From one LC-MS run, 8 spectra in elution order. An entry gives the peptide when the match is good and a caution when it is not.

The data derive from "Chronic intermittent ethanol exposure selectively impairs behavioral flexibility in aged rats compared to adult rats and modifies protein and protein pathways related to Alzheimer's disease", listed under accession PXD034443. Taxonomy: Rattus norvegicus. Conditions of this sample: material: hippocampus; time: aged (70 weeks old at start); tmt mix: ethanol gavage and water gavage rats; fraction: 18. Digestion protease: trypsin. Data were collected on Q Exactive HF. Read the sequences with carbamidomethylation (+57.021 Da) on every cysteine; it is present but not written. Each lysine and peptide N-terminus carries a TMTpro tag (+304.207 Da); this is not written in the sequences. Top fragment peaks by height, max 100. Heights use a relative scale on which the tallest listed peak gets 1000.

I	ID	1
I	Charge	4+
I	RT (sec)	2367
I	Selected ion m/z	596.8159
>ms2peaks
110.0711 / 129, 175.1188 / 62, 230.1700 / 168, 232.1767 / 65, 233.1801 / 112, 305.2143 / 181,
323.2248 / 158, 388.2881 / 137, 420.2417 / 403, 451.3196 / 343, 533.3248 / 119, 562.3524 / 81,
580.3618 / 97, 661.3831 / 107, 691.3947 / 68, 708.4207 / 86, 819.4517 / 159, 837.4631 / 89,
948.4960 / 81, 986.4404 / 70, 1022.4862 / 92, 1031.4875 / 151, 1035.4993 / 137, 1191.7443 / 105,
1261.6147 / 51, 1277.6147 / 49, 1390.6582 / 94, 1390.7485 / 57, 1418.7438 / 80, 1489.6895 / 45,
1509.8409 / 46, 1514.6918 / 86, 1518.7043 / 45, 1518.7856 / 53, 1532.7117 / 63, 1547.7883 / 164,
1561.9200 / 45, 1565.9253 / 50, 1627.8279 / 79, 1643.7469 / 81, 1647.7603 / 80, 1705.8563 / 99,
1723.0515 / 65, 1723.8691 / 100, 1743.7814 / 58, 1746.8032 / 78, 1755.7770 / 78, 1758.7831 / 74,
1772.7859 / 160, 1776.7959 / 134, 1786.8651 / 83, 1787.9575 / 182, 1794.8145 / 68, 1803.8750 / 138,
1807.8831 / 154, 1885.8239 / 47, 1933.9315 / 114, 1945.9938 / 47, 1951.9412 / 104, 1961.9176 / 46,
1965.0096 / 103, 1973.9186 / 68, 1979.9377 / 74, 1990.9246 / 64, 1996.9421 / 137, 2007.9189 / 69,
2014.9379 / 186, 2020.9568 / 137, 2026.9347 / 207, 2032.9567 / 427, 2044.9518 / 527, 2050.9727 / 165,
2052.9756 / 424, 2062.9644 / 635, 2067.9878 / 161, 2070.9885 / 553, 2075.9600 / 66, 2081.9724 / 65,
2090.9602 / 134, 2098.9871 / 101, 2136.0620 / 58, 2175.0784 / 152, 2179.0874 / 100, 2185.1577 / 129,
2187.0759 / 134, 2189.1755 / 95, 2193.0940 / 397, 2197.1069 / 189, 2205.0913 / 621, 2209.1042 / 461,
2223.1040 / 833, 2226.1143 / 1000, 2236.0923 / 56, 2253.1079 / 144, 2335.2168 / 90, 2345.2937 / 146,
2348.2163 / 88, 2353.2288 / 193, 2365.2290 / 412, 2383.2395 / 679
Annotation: y1 +K (451.3196), y2 +E (580.3618), y3 +Q (708.4207), y4 +E (837.4631), y9 (1723.8691), y11 +LQ (1965.0096), b1 +D (420.2417), b2 +L (533.3248), b3 +Q (661.3831), b5 +SA (819.4517), b6 +E(ca) (986.4404), b7 +K (1418.7438), b8 +E (1547.7883), b11 +EQE (1933.9315), y2-H2O (562.3524), y3-NH3 (691.3947), y5-H2O (948.4960), y9-H2O (1705.8563), b10-H2O (1786.8651), a7 (1390.7485), tag ion (305.2143)
Peptide: DLQSAEKEEQEK plus a calcium ion in place of two protons (+37.947 Da), site not determined 40%
Precursor neutral mass: 2383.234 Da

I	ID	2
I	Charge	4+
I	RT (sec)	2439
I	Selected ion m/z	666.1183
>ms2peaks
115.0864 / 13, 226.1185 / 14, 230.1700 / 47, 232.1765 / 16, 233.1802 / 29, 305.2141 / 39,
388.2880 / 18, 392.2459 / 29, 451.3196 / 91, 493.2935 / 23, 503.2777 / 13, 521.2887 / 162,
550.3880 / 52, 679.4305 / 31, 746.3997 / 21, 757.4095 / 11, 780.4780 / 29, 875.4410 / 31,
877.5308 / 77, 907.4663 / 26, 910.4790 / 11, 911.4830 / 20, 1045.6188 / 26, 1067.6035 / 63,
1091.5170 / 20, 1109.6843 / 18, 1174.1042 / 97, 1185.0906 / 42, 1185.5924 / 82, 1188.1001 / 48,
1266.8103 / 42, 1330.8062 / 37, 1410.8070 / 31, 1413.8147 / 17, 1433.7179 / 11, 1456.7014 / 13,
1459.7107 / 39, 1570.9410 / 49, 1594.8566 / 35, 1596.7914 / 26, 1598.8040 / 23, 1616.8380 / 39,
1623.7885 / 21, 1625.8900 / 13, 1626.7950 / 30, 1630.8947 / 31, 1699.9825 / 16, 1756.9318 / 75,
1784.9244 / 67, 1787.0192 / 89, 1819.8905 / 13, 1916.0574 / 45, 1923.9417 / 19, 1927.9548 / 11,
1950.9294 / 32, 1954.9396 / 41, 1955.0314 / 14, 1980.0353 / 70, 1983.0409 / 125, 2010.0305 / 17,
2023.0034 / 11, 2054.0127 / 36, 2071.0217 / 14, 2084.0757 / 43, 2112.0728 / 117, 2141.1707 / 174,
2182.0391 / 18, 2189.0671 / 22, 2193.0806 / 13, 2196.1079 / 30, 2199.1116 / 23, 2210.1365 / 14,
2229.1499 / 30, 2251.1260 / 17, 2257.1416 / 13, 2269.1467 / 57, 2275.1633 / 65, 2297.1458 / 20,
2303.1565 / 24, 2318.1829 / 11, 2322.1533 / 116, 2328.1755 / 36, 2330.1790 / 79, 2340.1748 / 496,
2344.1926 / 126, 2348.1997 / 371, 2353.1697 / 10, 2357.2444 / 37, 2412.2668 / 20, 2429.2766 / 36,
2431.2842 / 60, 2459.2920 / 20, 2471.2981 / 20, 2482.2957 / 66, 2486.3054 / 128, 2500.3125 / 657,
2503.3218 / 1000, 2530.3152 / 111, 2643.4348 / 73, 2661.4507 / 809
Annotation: none
Peptide: none found
Precursor neutral mass: 2660.444 Da

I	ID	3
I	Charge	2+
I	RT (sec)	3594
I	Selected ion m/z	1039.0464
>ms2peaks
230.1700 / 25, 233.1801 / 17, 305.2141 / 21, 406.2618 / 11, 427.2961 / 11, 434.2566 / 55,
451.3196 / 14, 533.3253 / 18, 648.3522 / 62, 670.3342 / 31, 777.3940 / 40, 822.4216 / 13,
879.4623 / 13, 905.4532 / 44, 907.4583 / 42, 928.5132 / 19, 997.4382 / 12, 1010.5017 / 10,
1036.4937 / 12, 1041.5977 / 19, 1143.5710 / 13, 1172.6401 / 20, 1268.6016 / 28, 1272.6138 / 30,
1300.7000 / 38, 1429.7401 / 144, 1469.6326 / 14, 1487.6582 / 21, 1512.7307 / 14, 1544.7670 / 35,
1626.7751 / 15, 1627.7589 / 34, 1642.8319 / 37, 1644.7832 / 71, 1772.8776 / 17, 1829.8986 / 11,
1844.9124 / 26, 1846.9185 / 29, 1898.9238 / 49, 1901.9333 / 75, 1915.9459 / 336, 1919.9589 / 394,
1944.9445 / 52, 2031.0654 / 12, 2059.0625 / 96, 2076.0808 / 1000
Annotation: none
Peptide: unknown
Precursor neutral mass: 2076.078 Da

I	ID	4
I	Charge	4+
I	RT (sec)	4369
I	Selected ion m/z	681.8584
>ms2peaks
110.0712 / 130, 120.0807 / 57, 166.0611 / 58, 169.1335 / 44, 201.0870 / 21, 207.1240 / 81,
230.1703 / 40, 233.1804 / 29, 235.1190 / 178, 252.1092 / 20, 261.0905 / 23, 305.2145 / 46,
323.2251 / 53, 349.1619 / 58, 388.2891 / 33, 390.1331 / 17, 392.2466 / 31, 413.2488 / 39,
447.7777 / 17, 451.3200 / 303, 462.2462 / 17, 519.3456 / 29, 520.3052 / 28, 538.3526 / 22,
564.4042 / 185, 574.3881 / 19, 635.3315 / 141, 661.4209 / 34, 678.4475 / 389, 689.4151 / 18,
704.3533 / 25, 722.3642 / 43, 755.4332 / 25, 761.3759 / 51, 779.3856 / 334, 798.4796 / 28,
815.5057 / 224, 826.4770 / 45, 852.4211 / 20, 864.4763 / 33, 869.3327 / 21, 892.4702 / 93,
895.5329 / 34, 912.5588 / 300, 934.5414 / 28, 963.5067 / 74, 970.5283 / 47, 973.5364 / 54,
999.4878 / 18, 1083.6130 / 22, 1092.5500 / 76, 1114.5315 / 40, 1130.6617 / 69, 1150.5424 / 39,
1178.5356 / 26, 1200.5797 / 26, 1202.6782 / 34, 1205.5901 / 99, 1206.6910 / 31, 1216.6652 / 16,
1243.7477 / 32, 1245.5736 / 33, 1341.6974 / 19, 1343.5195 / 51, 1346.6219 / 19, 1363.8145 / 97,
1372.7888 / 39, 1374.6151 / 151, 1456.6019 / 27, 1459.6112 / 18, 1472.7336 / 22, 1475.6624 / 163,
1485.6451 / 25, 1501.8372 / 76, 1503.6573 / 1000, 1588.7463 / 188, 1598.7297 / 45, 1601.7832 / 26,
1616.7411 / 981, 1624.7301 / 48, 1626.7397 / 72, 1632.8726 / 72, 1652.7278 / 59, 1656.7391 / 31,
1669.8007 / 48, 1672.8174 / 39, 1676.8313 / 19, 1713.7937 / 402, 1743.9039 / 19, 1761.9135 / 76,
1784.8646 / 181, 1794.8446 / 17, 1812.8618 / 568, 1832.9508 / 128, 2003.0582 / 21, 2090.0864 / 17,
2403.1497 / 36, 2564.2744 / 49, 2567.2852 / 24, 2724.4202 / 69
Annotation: y1 +K (451.3200), y2 +I (564.4042), y3 +N (678.4475), y4 +H (815.5057), y5 +P (912.5588), y9 (1372.7888), y10 +E (1501.8372), y11 +M (1632.8726), y12 +E (1761.9135), y13 +A (1832.9508), y15 +GI (2003.0582), y16 +S (2090.0864), b1 +S (392.2466), b2 +Q (520.3052), b3 +D (635.3315), b4 +S (722.3642), b5 +G (779.3856), b6 +I (892.4702), b7 +A (963.5067), b8 +E (1092.5500), b11 +MEE(na) (1503.6573), b12 +L (1616.7411), b13 +P (1713.7937), b14 +V (1812.8618), y3-NH3 (661.4209), y4-NH3 (798.4796), y5-NH3 (895.5329), y12-H2O (1743.9039), b4-H2O (704.3533), b5-H2O (761.3759), b9-H2O (1205.5901), b11-H2O (1485.6451), b12-H2O (1598.7297), b14-H2O (1794.8446), a6 (864.4763), a11 (1475.6624), a12 (1588.7463), a14 (1784.8646), p (2724.4202), int AE (201.0870), int PH-CO (207.1240), int PH (235.1190), int HN (252.1092), int EM (261.0905), int PHN (349.1619), int EME (390.1331), int PHNI (462.2462), Imm-H (110.0712), tag ion (305.2145)
Peptide: SQDSGIAEMEELPVPHNIK with a sodium ion in place of a proton (+21.982 Da) (unlocalised) 90%
Precursor neutral mass: 2723.404 Da

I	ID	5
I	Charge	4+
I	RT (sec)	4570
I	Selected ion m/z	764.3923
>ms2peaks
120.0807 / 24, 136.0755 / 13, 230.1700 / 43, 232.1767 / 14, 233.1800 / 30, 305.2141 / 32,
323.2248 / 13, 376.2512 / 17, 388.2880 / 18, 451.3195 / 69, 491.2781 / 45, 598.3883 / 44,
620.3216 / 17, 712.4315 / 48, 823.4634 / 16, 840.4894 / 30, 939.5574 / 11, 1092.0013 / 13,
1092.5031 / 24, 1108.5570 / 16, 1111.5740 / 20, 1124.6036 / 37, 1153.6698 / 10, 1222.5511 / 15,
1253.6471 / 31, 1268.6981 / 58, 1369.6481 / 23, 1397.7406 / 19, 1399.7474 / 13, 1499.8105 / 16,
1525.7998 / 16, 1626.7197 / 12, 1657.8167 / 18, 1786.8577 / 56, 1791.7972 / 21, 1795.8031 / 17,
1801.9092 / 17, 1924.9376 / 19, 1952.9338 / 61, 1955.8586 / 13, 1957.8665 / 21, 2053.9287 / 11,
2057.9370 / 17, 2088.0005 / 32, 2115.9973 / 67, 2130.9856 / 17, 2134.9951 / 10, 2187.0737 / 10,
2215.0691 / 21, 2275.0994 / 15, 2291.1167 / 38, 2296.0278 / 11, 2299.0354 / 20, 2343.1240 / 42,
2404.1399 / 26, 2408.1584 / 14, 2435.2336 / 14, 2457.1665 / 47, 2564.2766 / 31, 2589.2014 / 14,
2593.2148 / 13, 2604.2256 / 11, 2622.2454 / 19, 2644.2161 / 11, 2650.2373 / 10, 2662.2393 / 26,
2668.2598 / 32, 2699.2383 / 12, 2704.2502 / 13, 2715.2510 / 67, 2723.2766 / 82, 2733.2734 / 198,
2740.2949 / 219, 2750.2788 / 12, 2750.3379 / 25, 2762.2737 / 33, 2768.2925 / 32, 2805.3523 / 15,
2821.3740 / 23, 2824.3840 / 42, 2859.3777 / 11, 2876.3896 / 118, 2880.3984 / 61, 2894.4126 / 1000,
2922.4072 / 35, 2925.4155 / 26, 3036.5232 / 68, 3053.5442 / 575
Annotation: y1 +K (451.3195), y2 +F (598.3883), y3 +N (712.4315), y4 +Q (840.4894), y5 +V (939.5574), y7 +E(na)Y (1253.6471), y10 +QFE (1657.8167), y11 +E (1786.8577), y14 +TKD (2435.2336), y15 +E (2564.2766), b1 +A (376.2512), b2 +D (491.2781), b3 +E (620.3216), b5 +TK (1153.6698), b6 +D (1268.6981), b7 +E (1397.7406), b8 +Q (1525.7998), b10 +FE (1801.9092), b11 +E(na) (1952.9338), b12 +Y (2115.9973), b13 +V (2215.0691), b14 +Q (2343.1240), b15 +N (2457.1665), b16 +F (2604.2256), y4-NH3 (823.4634), a11 (1924.9376), a12 (2088.0005), a13 (2187.0737), Imm-F (120.0807), Imm-Y (136.0755), tag ion (305.2141)
Peptide: ADETKDEQFEEYVQNFK, carrying a sodium ion in place of a proton (+21.982 Da) at an undetermined site 90%
Precursor neutral mass: 3053.540 Da

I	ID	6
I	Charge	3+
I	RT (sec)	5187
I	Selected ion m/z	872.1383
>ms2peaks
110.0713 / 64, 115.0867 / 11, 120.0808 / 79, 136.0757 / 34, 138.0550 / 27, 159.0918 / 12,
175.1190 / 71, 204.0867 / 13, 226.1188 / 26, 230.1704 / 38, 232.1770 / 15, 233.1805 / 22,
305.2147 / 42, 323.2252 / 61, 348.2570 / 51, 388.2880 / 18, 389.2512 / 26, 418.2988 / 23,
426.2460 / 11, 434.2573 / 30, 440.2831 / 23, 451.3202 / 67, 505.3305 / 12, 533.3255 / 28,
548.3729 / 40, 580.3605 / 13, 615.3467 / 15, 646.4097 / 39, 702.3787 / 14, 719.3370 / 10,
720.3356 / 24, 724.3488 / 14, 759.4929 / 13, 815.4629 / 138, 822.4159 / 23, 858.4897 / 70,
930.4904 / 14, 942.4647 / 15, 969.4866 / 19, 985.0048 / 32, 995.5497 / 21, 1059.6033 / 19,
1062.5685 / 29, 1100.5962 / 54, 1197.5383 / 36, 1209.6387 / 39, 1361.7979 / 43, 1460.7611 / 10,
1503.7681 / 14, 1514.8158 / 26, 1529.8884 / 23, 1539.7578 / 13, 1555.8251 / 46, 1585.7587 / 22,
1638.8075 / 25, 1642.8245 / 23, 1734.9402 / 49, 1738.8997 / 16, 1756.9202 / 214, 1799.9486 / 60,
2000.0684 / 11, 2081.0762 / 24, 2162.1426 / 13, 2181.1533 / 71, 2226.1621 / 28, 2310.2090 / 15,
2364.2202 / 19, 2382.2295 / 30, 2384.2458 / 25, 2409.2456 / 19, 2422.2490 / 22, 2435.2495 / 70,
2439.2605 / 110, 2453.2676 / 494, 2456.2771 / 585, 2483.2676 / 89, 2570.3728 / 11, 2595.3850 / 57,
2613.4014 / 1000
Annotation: y1 +R (175.1190), y3 +IT (389.2512), y5 +PE (615.3467), y6 +S (702.3787), y7 +L (815.4629), y8 +D (930.4904), y10 +GI (1100.5962), y16 (1756.9202), y18++ +PD (985.0048), y20 +VL (2181.1533), b1 +E (434.2573), b2 +V (533.3255), b3 +L (646.4097), b5 +PD (858.4897), b6 +H (995.5497), b11 (1514.8158), b14 +GID (1799.9486), b16 +LS (2000.0684), b18 +PE (2226.1621), y14-NH3 (1503.7681), y16-H2O (1738.8997), a2 (505.3305), Imm-H (110.0713), tag ion (305.2147)
Peptide: EVLPDHVGVLEGIDLSPEITR and a sodium ion in place of a proton (+21.982 Da), position not fixed by the fragments 90%
Species: Rattus norvegicus | Precursor neutral mass: 2613.393 Da

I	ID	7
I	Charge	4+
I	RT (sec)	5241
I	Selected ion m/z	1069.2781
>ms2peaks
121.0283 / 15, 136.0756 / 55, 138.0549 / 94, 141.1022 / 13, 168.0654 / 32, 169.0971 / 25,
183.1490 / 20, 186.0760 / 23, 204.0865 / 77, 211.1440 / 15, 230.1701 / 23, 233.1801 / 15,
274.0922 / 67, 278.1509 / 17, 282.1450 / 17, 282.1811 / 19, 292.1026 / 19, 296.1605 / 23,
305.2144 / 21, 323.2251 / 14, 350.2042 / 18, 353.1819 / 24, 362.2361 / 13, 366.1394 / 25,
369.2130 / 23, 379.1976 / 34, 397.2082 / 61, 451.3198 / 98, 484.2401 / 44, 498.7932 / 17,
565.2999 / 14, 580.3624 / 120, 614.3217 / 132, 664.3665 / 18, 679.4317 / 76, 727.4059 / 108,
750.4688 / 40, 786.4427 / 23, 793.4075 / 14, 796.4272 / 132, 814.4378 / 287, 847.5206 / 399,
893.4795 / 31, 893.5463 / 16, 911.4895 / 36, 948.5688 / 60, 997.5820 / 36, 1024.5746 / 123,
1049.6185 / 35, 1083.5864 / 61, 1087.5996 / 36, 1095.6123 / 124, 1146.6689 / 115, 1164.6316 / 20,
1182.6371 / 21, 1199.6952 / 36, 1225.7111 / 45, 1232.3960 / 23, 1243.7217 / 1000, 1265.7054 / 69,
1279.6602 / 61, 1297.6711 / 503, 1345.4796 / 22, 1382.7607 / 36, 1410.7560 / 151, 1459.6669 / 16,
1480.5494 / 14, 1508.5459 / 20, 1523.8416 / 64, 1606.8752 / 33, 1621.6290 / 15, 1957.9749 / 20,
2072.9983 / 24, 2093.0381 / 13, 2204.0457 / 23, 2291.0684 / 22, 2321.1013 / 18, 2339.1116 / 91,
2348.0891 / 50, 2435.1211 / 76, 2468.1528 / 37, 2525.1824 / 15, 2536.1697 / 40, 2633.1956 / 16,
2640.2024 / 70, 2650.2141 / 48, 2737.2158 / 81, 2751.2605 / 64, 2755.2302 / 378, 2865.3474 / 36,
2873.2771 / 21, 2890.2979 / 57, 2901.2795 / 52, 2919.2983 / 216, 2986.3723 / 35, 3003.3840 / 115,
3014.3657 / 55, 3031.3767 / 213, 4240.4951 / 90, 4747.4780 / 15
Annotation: y1 +K (451.3198), y2 +E (580.3624), y3 +V (679.4317), y4 +A (750.4688), y5 +P (847.5206), y6 +T (948.5688), y7 +T (1049.6185), y8 +P (1146.6689), y9 +P (1243.7217), y16 (2072.9983), y17 +M (2204.0457), y18 +S (2291.0684), y19 +G (2348.0891), y20 +S (2435.1211), y21 +T (2536.1697), y22 +N (2650.2141), y23 +T (2751.2605), b1 +G (362.2361), b3 +HD (614.3217), b4 +L (727.4059), b5 +S (814.4378), b6 +P (911.4895), b7 +L (1024.5746), b8 +A (1095.6123), b9 +S (1182.6371), b10 +D (1297.6711), b11 +I (1410.7560), b12 +L (1523.8416), b20 (2339.1116), b21 +E (2468.1528), b22 +G (2525.1824), b23 +D (2640.2024), b24 +D (2755.2302), b26 +YL (3031.3767), y9-H2O (1225.7111), y22-NH3 (2633.1956), b5-H2O (796.4272), b6-H2O (893.4795), b9-H2O (1164.6316), b10-H2O (1279.6602), b13-H2O (1606.8752), b20-H2O (2321.1013), b24-H2O (2737.2158), b25-NH3 (2901.2795), b26-NH3 (3014.3657), a5 (786.4427), a11 (1382.7607), a26 (3003.3840), int PA-CO (141.1022), int PA (169.0971), int PL-CO (183.1490), int PL (211.1440), int PPT-H2O (278.1509), int PLA (282.1811), int PPT (296.1605), int SPLA (369.2130), int PPTT (397.2082), int PLASD (484.2401), int PPTTPA (565.2999), Imm-Y (136.0756), tag ion (305.2144)
Peptide: GHDLSPLASDILTNTSGSMDEGDDYLPPTTPAVEK and a sodium ion in place of a proton (+21.982 Da), position not fixed by the fragments 90%
Species: Rattus norvegicus | Precursor neutral mass: 4273.083 Da

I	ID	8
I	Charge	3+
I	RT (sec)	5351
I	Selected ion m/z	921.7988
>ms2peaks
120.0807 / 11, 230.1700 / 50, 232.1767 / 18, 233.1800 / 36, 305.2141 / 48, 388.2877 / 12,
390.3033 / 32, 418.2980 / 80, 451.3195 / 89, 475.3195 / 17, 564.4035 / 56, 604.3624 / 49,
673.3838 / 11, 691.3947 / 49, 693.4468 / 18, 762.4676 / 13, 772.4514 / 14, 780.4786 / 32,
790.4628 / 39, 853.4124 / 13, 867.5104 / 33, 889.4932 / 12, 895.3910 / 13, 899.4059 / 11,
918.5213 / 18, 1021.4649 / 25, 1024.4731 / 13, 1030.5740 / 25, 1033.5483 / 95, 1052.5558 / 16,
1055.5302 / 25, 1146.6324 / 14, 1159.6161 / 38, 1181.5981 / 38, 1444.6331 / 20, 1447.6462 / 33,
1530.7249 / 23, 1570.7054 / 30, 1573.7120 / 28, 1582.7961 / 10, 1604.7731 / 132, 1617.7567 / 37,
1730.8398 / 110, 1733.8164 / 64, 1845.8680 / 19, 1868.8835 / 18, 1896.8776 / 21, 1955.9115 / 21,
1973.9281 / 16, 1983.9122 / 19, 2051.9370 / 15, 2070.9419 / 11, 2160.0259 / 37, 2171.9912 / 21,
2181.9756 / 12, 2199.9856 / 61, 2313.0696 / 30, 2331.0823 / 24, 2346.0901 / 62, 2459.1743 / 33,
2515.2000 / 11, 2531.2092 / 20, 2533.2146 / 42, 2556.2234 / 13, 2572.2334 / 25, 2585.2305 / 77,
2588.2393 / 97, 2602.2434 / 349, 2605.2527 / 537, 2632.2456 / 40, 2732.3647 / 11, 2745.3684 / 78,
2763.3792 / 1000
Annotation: none
Peptide: no confident match
Precursor neutral mass: 2762.375 Da